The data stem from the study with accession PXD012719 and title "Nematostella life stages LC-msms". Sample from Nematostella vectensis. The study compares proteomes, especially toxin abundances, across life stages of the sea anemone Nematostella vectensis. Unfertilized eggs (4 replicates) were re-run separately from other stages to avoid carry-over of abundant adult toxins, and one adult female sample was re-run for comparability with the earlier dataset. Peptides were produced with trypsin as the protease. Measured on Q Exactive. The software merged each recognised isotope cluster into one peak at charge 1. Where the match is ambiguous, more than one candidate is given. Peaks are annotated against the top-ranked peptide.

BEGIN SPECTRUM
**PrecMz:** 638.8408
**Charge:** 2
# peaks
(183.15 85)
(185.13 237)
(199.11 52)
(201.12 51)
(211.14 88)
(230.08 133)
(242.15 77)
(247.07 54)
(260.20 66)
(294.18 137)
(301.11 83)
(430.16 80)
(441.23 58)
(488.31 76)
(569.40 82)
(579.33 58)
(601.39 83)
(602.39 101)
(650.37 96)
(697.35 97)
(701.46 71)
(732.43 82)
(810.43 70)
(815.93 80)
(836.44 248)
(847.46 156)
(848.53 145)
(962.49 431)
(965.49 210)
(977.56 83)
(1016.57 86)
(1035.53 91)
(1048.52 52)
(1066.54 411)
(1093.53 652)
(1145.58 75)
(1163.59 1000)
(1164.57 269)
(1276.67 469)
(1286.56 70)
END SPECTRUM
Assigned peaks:
294.18 y2
579.33 y4
650.37 y5
836.44 y6
965.49 y7
1066.54 y8
1163.59 y9
211.14 b2
1048.52 y8-H2O
1145.58 y9-H2O
183.15 a2
1276.67 parent
Possible peptides: {"LPTEWAWVFK": 0.99}
Elemental formula: C65H89N13O14 | Error: +1.4 ppm | Bond coverage: 7 of 9 | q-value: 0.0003 | Source protein: alpha-L-fucosidase (NEMVEDRAFT_v1g198796, A7RLD1) | Position in protein: 442-451 | Neutral mass: 1275.667 Da | Residues the ladder does not order: W7-V8, F9-K10